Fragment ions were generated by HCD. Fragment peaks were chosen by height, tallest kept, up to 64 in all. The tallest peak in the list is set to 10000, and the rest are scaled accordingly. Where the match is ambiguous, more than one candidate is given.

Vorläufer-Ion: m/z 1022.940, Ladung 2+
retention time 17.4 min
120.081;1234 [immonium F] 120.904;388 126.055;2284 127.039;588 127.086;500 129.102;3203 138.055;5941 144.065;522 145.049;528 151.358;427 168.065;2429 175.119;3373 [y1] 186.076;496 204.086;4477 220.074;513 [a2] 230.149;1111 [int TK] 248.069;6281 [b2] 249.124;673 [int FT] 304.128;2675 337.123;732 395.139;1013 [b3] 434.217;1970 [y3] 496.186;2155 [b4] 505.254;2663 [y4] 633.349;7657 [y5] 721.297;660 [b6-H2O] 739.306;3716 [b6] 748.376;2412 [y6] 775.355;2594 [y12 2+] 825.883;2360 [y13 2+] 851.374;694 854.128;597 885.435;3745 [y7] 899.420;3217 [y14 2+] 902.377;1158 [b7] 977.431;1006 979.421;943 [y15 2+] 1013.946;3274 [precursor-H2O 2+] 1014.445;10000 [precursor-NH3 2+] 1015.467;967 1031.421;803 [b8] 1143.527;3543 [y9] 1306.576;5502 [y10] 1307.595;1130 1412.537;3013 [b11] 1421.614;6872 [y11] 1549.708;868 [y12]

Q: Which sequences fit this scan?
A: SC[+57.0215]FTKDYEEHDKAC[+57.0215]VR
Reliability: 90%

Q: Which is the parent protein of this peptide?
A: Macrophage colony-stimulating factor 1 (CSF1, P09603), residues 121 to 136.

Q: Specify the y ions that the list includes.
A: y1, y3, y4, y5, y6, y7, y9, y10, y11, y12, y13, y14 and y15.

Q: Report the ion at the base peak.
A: For m/z 1014.445, the assignment is precursor-NH3 2+: the whole peptide after loss of ammonia.

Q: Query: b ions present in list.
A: b2, b3, b4, b6, b7, b8 and b11.